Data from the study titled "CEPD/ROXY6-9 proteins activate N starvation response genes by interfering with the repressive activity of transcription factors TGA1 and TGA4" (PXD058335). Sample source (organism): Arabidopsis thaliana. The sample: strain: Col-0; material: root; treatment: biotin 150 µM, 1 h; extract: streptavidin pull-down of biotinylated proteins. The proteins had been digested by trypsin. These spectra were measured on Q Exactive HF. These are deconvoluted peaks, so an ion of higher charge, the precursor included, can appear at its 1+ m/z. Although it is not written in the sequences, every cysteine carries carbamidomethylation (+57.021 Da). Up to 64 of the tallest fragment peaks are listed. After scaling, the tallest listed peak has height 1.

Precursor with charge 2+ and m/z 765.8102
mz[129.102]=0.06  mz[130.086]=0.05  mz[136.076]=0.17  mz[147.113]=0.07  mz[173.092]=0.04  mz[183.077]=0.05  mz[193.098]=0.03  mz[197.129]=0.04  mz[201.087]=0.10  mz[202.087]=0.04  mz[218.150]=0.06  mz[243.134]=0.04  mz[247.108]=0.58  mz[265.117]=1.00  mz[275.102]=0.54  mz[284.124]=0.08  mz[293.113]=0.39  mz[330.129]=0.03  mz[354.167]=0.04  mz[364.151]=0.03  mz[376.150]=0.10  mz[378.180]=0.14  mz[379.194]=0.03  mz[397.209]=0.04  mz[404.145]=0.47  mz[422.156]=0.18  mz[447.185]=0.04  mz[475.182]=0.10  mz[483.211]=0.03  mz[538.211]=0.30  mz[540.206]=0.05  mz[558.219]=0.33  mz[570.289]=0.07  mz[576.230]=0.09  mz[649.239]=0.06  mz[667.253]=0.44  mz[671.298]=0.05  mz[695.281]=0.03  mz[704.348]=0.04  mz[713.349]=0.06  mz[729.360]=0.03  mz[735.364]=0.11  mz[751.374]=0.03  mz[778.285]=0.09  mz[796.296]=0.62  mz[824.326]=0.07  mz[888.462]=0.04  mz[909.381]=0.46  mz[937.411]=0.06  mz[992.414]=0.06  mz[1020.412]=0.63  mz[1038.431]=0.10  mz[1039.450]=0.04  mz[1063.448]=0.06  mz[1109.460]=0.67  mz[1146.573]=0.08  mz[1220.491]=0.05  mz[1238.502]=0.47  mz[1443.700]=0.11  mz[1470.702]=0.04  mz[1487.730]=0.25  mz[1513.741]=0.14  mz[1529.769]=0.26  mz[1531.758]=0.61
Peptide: EYEAT(+27.99)LEECCAK
How sure: high
Monoisotopic mass: 1529.6014 Da | Cleavages seen: 10 of 11 | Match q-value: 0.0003 | Protein: Albumin (ALB, P02769) | Location: 375-386 | Observed mass: 1529.606 Da | Order not shown by the fragments: E1-Y2
What each peak is: 265.117 = a(2); 1109.460 = y(9); 1020.412 = y(8)-18; 796.296 = y(6); 275.102 = b(2)-18; 404.145 = b(3)-18; 1238.502 = y(10); 909.381 = y(7); 667.253 = y(5); 293.113 = b(2); 538.211 = y(4); 422.156 = b(3); 136.076 = imm. Y; 378.180 = y(3); 201.087 = int(EA); 475.182 = b(4)-18; 1038.431 = y(8); 778.285 = y(6)-18; 147.113 = y(1); 218.150 = y(2); 649.239 = y(5)-18; 129.102 = y(1)-18; 130.086 = y(1)-17; 183.077 = int(EA-18); 1220.491 = y(10)-18; 173.092 = int(EA-28); 243.134 = int(T(+27.99)L); 364.151 = int(YEA); 330.129 = int(EAT(+27.99))